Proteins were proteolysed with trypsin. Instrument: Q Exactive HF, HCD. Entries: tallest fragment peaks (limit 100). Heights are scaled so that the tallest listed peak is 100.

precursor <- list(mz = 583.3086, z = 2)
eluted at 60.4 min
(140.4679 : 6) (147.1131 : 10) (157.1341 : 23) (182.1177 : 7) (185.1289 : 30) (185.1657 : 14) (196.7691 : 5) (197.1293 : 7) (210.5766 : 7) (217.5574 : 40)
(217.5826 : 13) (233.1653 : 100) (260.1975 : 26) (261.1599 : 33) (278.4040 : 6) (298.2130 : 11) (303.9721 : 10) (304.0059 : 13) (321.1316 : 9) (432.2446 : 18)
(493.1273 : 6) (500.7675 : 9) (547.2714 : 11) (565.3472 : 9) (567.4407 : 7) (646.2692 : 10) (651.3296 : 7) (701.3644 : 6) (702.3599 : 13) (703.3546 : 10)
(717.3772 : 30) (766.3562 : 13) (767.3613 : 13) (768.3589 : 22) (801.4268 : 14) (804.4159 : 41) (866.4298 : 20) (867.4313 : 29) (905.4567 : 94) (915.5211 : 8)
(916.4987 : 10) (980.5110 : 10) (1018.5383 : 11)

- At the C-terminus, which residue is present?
  Lysine [K].

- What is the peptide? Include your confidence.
  FLTSGIDGDIK 0.99

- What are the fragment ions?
  233.1653 -> a2 | 905.4567 -> y9 | 804.4159 -> y8 | 261.1599 -> b2 | 717.3772 -> y7 | 260.1975 -> y2 | 432.2446 -> y4 | 1018.5383 -> y10 | 547.2714 -> y5 | 147.1131 -> y1 | 500.7675 -> y10-H2O 2+